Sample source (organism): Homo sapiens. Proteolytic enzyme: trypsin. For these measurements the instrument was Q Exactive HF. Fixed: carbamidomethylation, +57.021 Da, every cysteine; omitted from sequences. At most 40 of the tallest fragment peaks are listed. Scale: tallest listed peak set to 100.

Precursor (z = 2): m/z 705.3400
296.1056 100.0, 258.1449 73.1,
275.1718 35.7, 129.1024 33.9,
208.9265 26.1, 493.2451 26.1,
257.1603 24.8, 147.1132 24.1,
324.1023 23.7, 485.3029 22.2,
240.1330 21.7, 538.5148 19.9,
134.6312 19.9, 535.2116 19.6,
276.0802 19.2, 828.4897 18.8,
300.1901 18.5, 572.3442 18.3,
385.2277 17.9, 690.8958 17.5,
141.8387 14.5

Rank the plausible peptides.
CYEEKQSPLQK (0.99)

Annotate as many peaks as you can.
ion	m/z
y1	147.1132
y2	275.1718
y4	485.3029
y5	572.3442
y7	828.4897
b2	324.1023
y1-H2O	129.1024
y2-H2O	257.1603
y2-NH3	258.1449
a2	296.1056

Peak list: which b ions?
b2.

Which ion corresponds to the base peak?
m/z 296.1056 represents a2, namely the first 2 residues (CY), charge 1+, minus CO.

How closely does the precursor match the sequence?
Taking 705.3401 as the calculated m/z, the error equals -0.2 ppm.